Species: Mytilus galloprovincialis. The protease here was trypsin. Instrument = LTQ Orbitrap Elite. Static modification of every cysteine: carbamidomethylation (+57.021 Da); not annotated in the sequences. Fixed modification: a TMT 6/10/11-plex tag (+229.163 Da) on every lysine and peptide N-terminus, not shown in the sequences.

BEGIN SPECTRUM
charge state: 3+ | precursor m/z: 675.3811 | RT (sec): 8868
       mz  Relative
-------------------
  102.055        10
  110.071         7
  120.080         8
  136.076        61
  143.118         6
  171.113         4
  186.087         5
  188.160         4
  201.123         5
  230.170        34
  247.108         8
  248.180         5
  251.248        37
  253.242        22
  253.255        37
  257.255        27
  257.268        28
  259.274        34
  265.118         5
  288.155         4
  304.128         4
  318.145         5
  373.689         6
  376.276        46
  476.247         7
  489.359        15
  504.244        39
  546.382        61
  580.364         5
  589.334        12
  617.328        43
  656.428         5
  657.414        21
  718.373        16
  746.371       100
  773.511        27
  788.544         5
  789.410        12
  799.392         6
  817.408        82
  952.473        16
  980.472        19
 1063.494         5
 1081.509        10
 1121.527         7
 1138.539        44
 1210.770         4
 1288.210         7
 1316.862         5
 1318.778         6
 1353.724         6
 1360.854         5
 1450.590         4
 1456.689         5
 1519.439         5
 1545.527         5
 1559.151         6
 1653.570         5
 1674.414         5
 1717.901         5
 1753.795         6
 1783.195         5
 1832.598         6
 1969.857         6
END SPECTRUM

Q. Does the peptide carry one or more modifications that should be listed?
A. No, none.

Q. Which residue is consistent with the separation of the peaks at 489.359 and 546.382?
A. The residue matching the gap of 57.023 is glycine (G), residue mass 57.021.

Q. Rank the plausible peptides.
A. GGCLEAYTGIVQGLK - 99%

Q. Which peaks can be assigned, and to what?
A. 376.276 y1; 489.359 y2; 546.382 y3; 773.511 y5; 504.244 b3; 617.328 b4; 746.371 b5; 817.408 b6; 980.472 b7; 1138.539 b9; 656.428 y4-H2O; 657.414 y4-NH3; 799.392 b6-H2O; 476.247 a3; 589.334 a4; 718.373 a5; 789.410 a6; 952.473 a7; 143.118 int. GI-CO; 171.113 int. GI; 186.087 int. QG; 247.108 int. YT-H2O; 265.118 int. YT; 102.055 E immonium; 136.076 Y immonium; 230.170 tag ion

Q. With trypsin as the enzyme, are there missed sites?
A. It has none.

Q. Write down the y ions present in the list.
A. y1, y2, y3 and y5.